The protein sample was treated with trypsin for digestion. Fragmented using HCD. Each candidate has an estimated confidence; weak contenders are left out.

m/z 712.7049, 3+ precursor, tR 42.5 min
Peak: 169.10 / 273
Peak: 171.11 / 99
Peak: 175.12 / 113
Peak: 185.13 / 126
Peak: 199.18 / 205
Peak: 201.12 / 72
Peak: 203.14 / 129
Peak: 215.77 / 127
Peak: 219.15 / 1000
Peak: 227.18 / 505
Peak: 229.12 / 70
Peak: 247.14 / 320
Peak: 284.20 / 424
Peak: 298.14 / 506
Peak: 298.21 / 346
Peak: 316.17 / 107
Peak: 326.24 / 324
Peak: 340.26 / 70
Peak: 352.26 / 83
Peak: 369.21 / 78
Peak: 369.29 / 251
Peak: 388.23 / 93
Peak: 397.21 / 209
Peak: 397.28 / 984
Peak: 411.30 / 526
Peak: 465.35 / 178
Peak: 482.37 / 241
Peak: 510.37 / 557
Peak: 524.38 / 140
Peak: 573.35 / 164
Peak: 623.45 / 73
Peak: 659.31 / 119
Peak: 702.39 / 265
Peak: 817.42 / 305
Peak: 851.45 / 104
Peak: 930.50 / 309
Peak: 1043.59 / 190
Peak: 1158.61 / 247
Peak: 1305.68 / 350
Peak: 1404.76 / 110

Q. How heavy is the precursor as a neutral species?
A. 2135.093 Da, i.e. (m/z − 1.00728) × 3.

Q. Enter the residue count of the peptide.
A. The peptide is 19 residues long.

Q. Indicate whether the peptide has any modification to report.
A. No, none to report.

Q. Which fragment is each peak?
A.
- y_1 +R, 175.12
- y_3 +VN, 388.23
- y_5 +GK, 573.35
- y_6 +E, 702.39
- y_7 +D, 817.42
- y_8 +I, 930.50
- y_9 +I, 1043.59
- y_10 +D, 1158.61
- y_11 +F, 1305.68
- y_12 +V, 1404.76
- y_15²⁺ +PAE, 851.45
- b_2 +FV, 247.14
- b_3-H2O, 316.17
- a_2, 219.15
- internal-PAE, 298.14
- internal-PAEV, 397.21
- internal-PAEVFD, 659.31

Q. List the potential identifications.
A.
1. FVSTPAEVFDIIDEGKVNR, probability 0.99

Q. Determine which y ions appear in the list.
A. y1, y3, y5, y6, y7, y8, y9, y10, y11, y12 and y15.

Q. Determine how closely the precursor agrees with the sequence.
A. +1.4 ppm, based on a calculated m/z of 712.7039.

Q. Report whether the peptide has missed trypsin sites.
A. 1 found, after K16.